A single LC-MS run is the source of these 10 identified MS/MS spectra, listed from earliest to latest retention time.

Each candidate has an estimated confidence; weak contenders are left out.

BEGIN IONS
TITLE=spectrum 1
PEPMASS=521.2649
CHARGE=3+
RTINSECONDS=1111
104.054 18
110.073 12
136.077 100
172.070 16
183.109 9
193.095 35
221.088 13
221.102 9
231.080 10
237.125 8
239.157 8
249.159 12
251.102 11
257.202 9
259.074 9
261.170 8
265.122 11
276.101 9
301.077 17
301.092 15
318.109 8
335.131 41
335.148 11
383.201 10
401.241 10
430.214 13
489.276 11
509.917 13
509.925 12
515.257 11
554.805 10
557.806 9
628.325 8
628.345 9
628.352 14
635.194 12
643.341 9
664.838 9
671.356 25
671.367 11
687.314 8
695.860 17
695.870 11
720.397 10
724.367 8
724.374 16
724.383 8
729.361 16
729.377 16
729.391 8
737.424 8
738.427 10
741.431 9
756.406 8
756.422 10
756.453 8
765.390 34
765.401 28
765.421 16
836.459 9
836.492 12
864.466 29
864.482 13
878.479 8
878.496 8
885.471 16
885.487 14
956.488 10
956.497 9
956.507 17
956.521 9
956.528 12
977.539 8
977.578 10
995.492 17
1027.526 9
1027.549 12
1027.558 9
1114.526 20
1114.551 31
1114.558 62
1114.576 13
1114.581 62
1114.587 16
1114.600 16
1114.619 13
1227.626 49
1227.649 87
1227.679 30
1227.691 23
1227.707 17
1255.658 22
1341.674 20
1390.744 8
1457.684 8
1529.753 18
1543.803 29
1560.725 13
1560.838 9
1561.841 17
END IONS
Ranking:
- NGYISAAELRHVMT, probability 99%
Fragment assignments: 251.102 is y2, 643.341 is y5, 756.422 is y6, 885.471 is y7, 956.497 is y8, 1027.526 is y9, 1114.576 is y10, 557.806 is y10²⁺, 1227.649 is y11, 1390.744 is y12, 695.860 is y12²⁺, 724.374 is y13²⁺, 172.070 is b2, 335.131 is b3, 738.427 is y6-H2O, 318.109 is b3-NH3, 430.214 is b4-H2O, 515.257 is parent-H2O³⁺, 104.054 is imm(M), 110.073 is imm(H), 136.077 is imm(Y)

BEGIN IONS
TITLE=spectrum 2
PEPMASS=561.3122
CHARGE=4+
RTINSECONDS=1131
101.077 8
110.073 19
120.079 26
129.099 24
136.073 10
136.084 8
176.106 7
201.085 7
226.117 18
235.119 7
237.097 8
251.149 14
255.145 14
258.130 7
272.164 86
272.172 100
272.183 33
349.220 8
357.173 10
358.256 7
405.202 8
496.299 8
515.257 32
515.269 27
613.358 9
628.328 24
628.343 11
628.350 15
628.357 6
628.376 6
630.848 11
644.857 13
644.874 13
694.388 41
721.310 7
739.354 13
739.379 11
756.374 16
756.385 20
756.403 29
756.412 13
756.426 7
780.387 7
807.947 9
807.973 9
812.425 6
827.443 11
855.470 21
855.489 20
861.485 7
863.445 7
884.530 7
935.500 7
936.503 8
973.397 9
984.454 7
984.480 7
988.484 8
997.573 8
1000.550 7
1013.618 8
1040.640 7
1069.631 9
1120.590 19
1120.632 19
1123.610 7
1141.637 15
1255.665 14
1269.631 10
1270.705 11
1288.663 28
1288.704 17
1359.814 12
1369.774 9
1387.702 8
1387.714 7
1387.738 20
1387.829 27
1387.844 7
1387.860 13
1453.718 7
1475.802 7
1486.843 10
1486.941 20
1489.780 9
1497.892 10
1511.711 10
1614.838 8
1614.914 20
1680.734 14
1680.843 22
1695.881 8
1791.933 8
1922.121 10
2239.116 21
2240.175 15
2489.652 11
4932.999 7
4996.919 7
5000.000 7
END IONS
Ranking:
- KKEIHLYQTFVVQLQDPR, probability 90%
Fragment assignments: 272.172 is y2, 515.257 is y4, 258.130 is y4²⁺, 628.343 is y5, 756.403 is y6, 855.470 is y7, 129.099 is b2²⁺, 1141.637 is b9, 1288.704 is b10, 644.857 is b10²⁺, 694.388 is b11²⁺, 1486.843 is b12, 1614.914 is b13, 807.947 is b13²⁺, 255.145 is y2-NH3, 739.379 is y6-NH3, 863.445 is y14-H2O²⁺, 1123.610 is b9-H2O, 1270.705 is b10-H2O, 1369.774 is b11-H2O, 855.489 is b14-H2O²⁺, 357.173 is internal LQD, 110.073 is imm(H), 120.079 is imm(F), 136.073 is imm(Y)

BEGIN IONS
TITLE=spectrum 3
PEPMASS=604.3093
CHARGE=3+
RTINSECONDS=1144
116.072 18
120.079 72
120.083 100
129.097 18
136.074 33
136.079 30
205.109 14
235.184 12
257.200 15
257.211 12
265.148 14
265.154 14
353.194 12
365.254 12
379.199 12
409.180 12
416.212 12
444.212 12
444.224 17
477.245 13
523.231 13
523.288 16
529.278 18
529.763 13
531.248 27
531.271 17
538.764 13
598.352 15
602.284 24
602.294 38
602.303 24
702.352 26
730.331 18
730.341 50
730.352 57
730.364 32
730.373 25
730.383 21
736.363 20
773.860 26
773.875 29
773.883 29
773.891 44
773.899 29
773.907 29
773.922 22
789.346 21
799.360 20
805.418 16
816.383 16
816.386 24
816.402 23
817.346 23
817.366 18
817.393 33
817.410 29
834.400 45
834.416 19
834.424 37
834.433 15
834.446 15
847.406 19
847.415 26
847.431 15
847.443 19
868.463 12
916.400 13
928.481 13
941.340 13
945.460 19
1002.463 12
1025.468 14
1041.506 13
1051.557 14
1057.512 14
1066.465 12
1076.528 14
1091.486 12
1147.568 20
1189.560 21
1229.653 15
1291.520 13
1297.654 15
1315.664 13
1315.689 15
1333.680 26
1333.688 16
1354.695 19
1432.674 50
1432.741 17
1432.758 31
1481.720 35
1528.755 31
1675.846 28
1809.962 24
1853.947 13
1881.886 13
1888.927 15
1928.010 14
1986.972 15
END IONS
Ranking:
- ARSESAQSKMLSGVGGFV, probability 99%
Fragment assignments: 265.154 is y2, 379.199 is y4, 444.224 is b4, 531.248 is b5, 602.294 is b6, 730.352 is b7, 817.393 is b8, 409.180 is b8²⁺, 945.460 is b9, 1076.528 is b10, 538.764 is b10²⁺, 1189.560 is b11, 1333.680 is b13, 1432.741 is b14, 773.883 is b16²⁺, 847.415 is b17²⁺, 799.360 is b8-H2O, 928.481 is b9-NH3, 529.763 is b10-H2O²⁺, 1315.664 is b13-H2O, 736.363 is b15-H2O²⁺, 1528.755 is b16-H2O, 1675.846 is b17-H2O, 702.352 is a7, 120.079 is imm(F)

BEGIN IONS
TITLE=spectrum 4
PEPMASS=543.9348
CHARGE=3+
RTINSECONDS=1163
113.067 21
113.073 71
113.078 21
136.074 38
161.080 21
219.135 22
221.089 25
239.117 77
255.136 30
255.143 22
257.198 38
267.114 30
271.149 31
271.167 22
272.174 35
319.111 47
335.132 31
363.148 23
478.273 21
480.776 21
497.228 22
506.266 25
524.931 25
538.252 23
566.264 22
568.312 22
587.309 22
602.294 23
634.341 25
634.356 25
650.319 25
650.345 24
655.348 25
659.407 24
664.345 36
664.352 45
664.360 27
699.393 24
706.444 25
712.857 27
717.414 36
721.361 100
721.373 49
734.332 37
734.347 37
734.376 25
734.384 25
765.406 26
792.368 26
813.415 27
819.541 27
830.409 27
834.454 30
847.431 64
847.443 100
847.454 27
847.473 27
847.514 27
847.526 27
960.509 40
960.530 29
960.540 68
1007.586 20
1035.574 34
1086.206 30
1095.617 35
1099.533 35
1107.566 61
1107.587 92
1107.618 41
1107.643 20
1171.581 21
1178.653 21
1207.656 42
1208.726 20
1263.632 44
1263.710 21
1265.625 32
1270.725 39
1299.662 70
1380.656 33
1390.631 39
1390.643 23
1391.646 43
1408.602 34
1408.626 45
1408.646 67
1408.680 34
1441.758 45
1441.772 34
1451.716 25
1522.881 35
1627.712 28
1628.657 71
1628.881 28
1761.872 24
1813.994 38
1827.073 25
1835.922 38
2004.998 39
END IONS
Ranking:
- GMNGYFLIERGKNM, probability 90%
Fragment assignments: 734.347 is y6, 847.443 is y7, 960.530 is y8, 480.776 is y8²⁺, 1107.587 is y9, 664.345 is y11²⁺, 1441.758 is y12, 721.361 is y12²⁺, 524.931 is y13³⁺, 830.409 is y7-NH3, 655.348 is y11-H2O²⁺, 712.857 is y12-NH3²⁺, 161.080 is a2, 538.252 is parent-NH3³⁺, 136.074 is imm(Y)

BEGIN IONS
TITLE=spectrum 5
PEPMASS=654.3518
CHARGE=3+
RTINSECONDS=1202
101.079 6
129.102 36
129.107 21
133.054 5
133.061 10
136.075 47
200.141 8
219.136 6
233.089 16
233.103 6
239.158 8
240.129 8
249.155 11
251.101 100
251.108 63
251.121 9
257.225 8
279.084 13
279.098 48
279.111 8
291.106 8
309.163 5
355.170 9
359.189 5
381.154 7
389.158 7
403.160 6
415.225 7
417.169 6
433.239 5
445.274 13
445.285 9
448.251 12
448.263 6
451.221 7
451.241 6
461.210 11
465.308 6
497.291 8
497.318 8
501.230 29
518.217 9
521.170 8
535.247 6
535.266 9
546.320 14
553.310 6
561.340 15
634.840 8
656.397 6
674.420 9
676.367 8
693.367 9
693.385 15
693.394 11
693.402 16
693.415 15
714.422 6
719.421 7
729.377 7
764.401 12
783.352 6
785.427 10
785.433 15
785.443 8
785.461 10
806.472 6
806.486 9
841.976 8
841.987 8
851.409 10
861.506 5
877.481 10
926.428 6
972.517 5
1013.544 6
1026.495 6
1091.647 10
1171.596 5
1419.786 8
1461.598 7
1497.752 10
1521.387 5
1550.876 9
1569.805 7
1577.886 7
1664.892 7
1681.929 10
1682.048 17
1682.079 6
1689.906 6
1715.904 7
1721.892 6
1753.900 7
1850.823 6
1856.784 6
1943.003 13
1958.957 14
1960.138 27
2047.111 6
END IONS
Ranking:
- DYLYNKETKLFTAKLN, probability 99%
Fragment assignments: 133.061 is y1, 445.274 is y4, 546.320 is y5, 693.394 is y6, 806.472 is y7, 785.433 is y13²⁺, 841.976 is y14²⁺, 279.098 is b2, 926.428 is b7, 634.840 is b10²⁺, 1715.904 is b14, 676.367 is y6-NH3, 251.101 is a2, 359.189 is internal KET, 433.239 is internal LFTA, 448.251 is internal FTAK, 535.247 is internal YNKE, 136.075 is imm(Y)

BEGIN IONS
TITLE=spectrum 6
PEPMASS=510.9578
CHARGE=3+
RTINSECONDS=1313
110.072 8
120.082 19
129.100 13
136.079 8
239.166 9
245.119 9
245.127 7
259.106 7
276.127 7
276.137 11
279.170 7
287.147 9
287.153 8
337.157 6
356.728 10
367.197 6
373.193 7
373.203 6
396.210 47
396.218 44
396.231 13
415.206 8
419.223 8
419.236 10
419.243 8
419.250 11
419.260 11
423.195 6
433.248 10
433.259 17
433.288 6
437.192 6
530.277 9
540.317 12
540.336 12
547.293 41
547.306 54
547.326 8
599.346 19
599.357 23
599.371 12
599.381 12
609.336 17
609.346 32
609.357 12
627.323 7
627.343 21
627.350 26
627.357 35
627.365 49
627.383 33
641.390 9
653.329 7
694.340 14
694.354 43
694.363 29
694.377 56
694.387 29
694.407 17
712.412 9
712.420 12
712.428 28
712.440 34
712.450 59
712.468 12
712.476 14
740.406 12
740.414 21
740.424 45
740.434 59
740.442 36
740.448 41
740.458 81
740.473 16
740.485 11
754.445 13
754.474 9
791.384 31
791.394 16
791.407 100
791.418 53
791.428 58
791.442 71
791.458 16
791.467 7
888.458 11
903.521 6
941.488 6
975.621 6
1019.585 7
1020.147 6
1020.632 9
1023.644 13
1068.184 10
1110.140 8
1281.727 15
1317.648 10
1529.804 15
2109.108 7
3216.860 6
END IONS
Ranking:
- GVVRGASIPFQFRP, probability 90%
Fragment assignments: 419.243 is y3, 547.293 is y4, 694.363 is y5, 791.418 is y6, 396.210 is y6²⁺, 540.317 is b6, 627.357 is b7, 740.442 is b8, 419.250 is b9²⁺, 530.277 is y4-NH3, 609.346 is b7-H2O, 129.100 is a2, 599.357 is a7, 712.440 is a8, 120.082 is imm(F)

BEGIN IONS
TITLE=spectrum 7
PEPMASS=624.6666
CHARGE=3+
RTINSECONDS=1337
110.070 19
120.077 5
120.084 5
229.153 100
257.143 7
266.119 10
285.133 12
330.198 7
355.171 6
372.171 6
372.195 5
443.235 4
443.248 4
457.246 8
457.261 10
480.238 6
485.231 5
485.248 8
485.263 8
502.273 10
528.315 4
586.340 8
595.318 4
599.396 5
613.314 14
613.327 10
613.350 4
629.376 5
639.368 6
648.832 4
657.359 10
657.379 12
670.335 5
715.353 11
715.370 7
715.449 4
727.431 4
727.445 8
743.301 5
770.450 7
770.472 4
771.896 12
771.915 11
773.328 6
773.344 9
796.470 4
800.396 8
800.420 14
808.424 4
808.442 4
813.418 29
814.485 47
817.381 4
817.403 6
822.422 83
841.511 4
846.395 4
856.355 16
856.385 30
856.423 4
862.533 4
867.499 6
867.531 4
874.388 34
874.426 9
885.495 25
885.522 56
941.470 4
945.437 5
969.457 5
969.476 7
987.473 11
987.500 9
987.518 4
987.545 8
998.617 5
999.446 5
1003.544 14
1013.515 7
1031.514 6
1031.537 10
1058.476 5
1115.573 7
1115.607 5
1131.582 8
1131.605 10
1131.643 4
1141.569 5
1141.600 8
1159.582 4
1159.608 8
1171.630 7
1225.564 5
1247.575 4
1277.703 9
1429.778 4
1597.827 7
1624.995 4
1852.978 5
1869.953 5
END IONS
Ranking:
- LSFHQGCTIASQRLTPL, probability 99%
Fragment assignments: 229.153 is y2, 330.198 is y3, 599.396 is y5, 727.445 is y6, 814.485 is y7, 885.522 is y8, 443.248 is y8²⁺, 998.617 is y9, 485.248 is b4, 613.314 is b5, 670.335 is b6, 773.344 is b7, 874.388 is b8, 987.473 is b9, 1058.476 is b10, 715.353 is b13²⁺, 771.896 is b14²⁺, 822.422 is b15²⁺, 796.470 is y7-H2O, 867.499 is y8-H2O, 595.318 is b5-H2O, 856.385 is b8-H2O, 969.457 is b9-H2O, 485.231 is b9-H2O²⁺, 813.418 is b15-H2O²⁺, 457.261 is a4, 846.395 is a8, 257.143 is internal FH-CO, 285.133 is internal FH, 372.171 is internal SFH, 372.195 is internal SQR, 443.235 is internal ASQR, 110.070 is imm(H)

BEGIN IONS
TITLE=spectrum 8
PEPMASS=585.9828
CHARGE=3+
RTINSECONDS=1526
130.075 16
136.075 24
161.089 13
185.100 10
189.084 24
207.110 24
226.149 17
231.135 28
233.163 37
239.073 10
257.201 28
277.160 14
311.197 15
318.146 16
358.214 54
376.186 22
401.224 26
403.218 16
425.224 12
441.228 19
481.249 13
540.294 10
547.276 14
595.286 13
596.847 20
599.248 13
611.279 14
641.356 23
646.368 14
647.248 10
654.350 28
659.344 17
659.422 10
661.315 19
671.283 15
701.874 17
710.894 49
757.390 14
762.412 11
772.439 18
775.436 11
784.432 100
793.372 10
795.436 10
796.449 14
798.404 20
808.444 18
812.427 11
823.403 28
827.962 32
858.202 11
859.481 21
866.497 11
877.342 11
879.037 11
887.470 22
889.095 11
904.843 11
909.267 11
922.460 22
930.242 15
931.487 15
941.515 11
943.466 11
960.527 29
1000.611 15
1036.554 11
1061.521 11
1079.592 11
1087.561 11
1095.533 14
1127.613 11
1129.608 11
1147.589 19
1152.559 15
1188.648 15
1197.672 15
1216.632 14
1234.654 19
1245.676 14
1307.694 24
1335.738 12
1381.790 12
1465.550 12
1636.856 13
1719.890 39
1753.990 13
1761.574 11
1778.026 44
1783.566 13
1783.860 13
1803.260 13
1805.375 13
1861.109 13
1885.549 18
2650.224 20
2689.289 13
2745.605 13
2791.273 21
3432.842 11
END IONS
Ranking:
- TSFLDLYRNPKSLTT, probability 98%
Fragment assignments: 646.368 is y6, 1079.592 is y9, 540.294 is y9²⁺, 596.847 is y10²⁺, 1307.694 is y11, 654.350 is y11²⁺, 710.894 is y12²⁺, 784.432 is y13²⁺, 827.962 is y14²⁺, 189.084 is b2, 1335.738 is b11, 1636.856 is b14, 403.218 is y4-H2O, 701.874 is y12-H2O²⁺, 775.436 is y13-H2O²⁺, 318.146 is b3-H2O, 659.344 is b6-H2O, 547.276 is b9-NH3²⁺, 595.286 is b10-H2O²⁺, 161.089 is a2, 376.186 is internal FLD, 136.075 is imm(Y)

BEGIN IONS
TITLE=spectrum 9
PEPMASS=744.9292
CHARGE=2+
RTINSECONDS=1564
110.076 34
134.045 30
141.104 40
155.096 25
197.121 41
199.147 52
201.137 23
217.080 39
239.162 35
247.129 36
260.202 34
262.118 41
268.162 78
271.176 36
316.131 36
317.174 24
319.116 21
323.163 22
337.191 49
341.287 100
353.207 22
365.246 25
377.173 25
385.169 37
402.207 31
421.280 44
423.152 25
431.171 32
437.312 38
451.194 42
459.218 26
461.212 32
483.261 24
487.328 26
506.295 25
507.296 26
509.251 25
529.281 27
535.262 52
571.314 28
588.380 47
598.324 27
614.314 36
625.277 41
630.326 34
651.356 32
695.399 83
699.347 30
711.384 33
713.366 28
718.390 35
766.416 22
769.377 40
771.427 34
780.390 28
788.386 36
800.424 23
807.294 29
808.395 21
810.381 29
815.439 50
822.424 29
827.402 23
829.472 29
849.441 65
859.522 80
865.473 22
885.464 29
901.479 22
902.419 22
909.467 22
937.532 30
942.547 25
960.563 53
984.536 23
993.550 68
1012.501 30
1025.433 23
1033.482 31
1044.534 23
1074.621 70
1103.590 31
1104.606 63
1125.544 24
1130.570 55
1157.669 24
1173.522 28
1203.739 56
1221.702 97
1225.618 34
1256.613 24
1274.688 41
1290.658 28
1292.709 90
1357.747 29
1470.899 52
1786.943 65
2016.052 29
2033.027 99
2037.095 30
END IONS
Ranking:
- VPAFNTGTITQVIK, probability 99%
Fragment assignments: 260.202 is y2, 487.328 is y4, 588.380 is y5, 859.522 is y8, 960.563 is y9, 1074.621 is y10, 1221.702 is y11, 1292.709 is y12, 695.399 is y13²⁺, 197.121 is b2, 268.162 is b3, 529.281 is b5, 630.326 is b6, 788.386 is b8, 901.479 is b9, 1130.570 is b11, 942.547 is y9-H2O, 1274.688 is y12-H2O, 984.536 is b10-H2O

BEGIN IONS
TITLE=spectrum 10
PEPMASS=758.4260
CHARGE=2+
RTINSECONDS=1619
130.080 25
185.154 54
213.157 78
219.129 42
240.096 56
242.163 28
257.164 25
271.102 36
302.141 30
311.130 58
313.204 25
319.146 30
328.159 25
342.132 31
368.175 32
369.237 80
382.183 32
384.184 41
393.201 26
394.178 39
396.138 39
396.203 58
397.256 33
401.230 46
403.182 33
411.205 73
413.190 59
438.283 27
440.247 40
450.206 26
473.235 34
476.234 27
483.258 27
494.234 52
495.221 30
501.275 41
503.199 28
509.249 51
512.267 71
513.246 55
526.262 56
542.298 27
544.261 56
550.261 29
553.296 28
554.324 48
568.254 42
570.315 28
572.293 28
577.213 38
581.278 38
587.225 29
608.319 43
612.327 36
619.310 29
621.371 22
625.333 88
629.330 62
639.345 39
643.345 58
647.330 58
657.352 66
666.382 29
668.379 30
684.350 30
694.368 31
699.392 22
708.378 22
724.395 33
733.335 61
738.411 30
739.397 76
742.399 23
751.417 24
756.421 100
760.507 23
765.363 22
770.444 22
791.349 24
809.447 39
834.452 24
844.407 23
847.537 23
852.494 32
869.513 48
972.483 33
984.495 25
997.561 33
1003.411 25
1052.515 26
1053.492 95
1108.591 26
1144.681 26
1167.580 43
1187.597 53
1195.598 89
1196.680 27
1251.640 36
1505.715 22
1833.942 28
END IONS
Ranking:
- LVSNSAALIQQATTV, probability 99%
Fragment assignments: 219.129 is y2, 647.330 is y6, 213.157 is b2, 501.275 is b5, 572.293 is b6, 643.345 is b7, 756.421 is b8, 869.513 is b9, 997.561 is b10, 1196.680 is b12, 629.330 is y6-H2O, 742.399 is y7-H2O, 483.258 is b5-H2O, 625.333 is b7-H2O, 738.411 is b8-H2O, 739.397 is b8-NH3, 852.494 is b9-NH3, 1108.591 is b11-NH3, 328.159 is internal QQA

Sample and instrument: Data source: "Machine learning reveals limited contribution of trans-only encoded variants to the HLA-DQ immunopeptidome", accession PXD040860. The sample analysed here came from Homo sapiens. Conditions of this sample: run type: fraction series; strain: IHW09013; material: HLA-homozygous B lymphoblastoid cells; medium: RPMI with 15% fetal bovine serum and sodium pyruvate; extract: HLA-DQ-bound peptides (SPVL3 antibody affinity eluate); fraction: RP-HPLC fraction 22. The samples were not digested with a protease. Mass spectrometer used: TripleTOF 5600.